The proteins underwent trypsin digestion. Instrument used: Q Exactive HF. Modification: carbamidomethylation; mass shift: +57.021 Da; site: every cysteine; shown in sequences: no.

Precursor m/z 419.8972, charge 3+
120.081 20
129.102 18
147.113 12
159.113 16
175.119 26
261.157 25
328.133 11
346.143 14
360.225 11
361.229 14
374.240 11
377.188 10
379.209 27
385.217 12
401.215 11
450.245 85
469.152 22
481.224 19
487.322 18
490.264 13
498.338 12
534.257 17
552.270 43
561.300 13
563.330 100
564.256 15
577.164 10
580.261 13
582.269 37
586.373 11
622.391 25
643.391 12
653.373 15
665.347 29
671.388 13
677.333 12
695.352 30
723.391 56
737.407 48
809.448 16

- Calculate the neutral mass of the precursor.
  1256.670 Da; that is (m/z − 1.00728) times 3.

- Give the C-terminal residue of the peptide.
  Arginine, written R.

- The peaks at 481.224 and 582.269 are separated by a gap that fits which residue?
  A residue mass of 101.048, that of threonine (T), matches the observed gap of 101.045.

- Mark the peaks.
  120.081 -> imm. F, 175.119 -> y1, 328.133 -> int PM(ox)T-H2O, 346.143 -> int PM(ox)T, 379.209 -> y3, 450.245 -> y4, 481.224 -> b4, 563.330 -> y5, 564.256 -> b5-H2O, 582.269 -> b5, 695.352 -> b6

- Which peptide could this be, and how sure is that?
  1) VHPM(ox)TIIAGFR [confident]

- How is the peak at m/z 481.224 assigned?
  The ion observed at m/z 481.224 is b4. It represents the first 4 residues (VHPM), charge 1+.

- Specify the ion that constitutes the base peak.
  mz=563.330; ion=y5; description=the last 5 residues (IAGFR), charge 1+

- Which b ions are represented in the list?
  b4, b5 and b6.